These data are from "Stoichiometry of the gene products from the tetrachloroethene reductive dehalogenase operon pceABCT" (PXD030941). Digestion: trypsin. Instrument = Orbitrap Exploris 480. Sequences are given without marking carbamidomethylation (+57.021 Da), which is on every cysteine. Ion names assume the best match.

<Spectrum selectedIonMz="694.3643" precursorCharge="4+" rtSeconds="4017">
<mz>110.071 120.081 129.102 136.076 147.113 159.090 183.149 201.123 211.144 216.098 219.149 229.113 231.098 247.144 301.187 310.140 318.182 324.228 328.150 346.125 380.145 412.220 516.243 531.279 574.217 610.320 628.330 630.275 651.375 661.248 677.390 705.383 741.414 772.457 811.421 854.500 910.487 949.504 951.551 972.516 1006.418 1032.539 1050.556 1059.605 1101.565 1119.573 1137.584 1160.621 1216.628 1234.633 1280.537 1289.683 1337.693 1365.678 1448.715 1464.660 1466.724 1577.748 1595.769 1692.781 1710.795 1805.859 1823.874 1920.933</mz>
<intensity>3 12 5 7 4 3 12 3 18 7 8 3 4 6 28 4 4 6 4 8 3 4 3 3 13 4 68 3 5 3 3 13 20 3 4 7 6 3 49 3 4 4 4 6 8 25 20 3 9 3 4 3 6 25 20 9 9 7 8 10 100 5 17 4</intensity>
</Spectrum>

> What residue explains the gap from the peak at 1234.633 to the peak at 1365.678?
The gap equals 131.045 and corresponds to methionine (M), which has a residue mass of 131.040.

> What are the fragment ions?
147.113 y(1); 301.187 y(3); 531.279 y(5); 628.330 y(6); 741.414 y(7); 854.500 y(8); 951.551 y(9); 247.144 b(2); 318.182 b(3); 705.383 b(6); 949.504 b(8); 1050.556 b(9); 1137.584 b(10); 1234.633 b(11); 412.220 b(11)+++; 1365.678 b(12); 1466.724 b(13); 1595.769 b(14); 1710.795 b(15); 1823.874 b(16); 1920.933 b(17); 129.102 y(1)-H2O; 610.320 y(6)-H2O; 1032.539 b(9)-H2O; 1119.573 b(10)-H2O; 1216.628 b(11)-H2O; 1448.715 b(13)-H2O; 1577.748 b(14)-H2O; 1692.781 b(15)-H2O; 1805.859 b(16)-H2O; 219.149 a(2); 677.390 a(6); 183.149 LP-CO internal; 211.144 LP internal; 231.098 TE internal; 310.140 PTE-H2O internal; 324.228 LPL internal; 328.150 PTE internal; 346.125 TED internal; 574.217 PMTED internal; 651.375 PLLPTE internal; 110.071 immonium H; 120.081 immonium F

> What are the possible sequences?
1. FVAIHHPFTSPMTEDLPLLPTEPGK (confidence 99%)

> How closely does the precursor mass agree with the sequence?
The mass error is +4.7 ppm, as the calculated m/z is 694.3610.

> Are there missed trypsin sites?
None were missed.

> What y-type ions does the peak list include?
y1, y3, y5, y6, y7, y8 and y9.

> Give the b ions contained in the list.
b2, b3, b6, b8, b9, b10, b11, b12, b13, b14, b15, b16 and b17.